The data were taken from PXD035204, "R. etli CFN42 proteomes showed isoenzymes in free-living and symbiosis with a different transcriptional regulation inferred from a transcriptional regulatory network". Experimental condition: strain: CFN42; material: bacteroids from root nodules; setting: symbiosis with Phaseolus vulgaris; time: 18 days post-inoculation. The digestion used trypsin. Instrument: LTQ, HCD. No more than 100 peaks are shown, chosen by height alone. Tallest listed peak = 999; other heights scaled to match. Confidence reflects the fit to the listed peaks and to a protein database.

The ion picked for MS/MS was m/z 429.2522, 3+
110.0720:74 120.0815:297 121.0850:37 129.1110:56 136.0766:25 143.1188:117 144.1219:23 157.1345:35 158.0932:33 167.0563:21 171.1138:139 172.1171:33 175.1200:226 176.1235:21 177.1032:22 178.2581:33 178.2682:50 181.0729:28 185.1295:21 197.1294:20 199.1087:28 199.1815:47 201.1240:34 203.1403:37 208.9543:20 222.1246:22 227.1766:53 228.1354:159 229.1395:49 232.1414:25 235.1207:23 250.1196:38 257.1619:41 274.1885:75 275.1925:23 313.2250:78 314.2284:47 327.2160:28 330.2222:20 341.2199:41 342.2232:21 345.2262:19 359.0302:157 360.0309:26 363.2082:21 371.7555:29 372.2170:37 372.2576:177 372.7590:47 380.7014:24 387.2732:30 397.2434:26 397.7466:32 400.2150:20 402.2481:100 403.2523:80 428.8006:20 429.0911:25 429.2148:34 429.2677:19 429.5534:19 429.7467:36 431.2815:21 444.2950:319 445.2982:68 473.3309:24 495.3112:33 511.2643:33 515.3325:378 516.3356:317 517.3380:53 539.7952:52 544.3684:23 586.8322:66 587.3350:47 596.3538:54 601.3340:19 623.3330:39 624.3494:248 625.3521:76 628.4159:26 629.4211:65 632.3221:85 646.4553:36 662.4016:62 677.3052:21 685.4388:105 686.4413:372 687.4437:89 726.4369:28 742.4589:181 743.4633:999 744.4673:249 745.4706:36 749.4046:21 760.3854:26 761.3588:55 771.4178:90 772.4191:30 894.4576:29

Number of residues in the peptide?
The peptide is 12 residues long.

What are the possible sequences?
{"LGRPAEFAGLVR": 0.99}

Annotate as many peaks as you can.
{"120.08": "immonium F", "121.09": "immonium F iso1", "143.12": "a2", "144.12": "a2 iso1", "158.09": "y1-NH3", "171.11": "b2", "172.12": "b2 iso1", "175.12": "y1", "176.12": "y1 iso1", "257.16": "y2-NH3", "274.19": "y2", "275.19": "y2 iso1", "327.22": "b3", "341.22": "int AGLV", "342.22": "int AGLV iso1", "387.27": "y3", "444.30": "y4", "445.30": "y4 iso1", "495.31": "b5", "515.33": "y5", "586.83": "y11++", "587.34": "y11++ iso1", "596.35": "a6", "624.35": "b6", "625.35": "b6 iso1", "662.40": "y6", "771.42": "b7", "772.42": "b7 iso1"}

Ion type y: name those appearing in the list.
y1, y2, y3, y4, y5, y6 and y11.

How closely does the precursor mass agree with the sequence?
Calculated m/z: 429.2507; error: +3.5 ppm.

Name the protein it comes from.
Probable 3-hydroxyacyl-CoA dehydrogenase protein (RHE_PC00067, Q2K1B1), residues 220 to 231.